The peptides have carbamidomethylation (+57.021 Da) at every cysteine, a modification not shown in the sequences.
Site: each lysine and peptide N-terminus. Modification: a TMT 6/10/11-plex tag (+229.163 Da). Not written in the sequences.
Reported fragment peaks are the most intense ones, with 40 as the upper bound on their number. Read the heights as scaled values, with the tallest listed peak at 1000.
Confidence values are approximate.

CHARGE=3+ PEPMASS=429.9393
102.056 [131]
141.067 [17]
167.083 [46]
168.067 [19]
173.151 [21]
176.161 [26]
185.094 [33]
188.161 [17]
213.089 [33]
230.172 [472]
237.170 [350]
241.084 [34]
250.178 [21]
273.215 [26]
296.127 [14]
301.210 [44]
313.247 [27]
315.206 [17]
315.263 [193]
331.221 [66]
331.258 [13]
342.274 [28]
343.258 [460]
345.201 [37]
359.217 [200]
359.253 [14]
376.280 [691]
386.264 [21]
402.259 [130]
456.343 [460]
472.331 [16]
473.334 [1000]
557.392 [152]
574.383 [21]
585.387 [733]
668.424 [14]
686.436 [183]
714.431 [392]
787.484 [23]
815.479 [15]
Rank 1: ILEETPK
Assignment confidence: firm, 99%
Chemical formula: C53[13C]8H104N10[15N]2O17
Theoretical neutral mass: 1286.7851 Da
Share of listed intensity explained: 85%
Bonds covered: 6 of 6
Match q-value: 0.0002
Taxon: Desulfitobacterium hafniense
Precursor neutral mass: 1286.796 Da
Ion assignments:
102.056,E immonium
230.172,intact tag
237.170,y2(2+)
315.263,a1
343.258,b1
359.253,y1-NH3
376.280,y1
456.343,b2
473.334,y2
557.392,a3
574.383,y3
585.387,b3
686.436,a4
714.431,b4
787.484,a5
815.479,b5

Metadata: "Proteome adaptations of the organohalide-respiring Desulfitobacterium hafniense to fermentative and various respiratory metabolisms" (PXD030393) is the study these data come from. The sample was prepared from Desulfitobacterium hafniense DCB-2. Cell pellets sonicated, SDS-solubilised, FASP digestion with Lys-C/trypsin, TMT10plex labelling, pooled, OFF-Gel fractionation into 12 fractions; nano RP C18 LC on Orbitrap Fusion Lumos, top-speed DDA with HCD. Sample details: strain: DCB-2; material: cells; extract: OFF-Gel peptide fraction; fraction: 02. Proteolysis: trypsin. These are HCD spectra acquired on Orbitrap Fusion Lumos.